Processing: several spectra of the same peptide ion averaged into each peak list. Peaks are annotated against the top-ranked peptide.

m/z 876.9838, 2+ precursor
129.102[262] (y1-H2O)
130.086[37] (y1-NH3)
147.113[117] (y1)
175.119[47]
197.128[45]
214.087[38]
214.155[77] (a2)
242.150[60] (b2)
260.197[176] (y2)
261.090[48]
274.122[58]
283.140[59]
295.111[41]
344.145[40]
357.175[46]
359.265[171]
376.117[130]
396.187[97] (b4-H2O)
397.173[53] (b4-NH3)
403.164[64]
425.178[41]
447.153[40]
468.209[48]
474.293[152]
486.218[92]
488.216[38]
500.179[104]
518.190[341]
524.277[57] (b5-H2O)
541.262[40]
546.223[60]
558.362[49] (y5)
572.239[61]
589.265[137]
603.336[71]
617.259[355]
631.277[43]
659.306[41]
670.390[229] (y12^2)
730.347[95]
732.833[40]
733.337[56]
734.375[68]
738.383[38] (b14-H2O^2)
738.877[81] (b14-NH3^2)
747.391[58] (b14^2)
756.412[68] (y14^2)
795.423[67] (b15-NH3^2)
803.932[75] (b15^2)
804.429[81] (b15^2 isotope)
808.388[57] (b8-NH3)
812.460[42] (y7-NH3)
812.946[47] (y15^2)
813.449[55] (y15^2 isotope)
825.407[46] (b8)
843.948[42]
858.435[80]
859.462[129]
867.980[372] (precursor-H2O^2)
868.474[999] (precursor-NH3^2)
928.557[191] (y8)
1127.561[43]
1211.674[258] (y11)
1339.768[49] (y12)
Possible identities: {"QLGDKPADVRDVAQLK": "99%"}
Calculated mass: 1751.9530 Da; Species: Escherichia coli; Stretches of unproven order: G3-D4, P6-D8, V9-D11, V12-Q14

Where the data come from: Species sampled: Escherichia coli. Fragmented using HCD.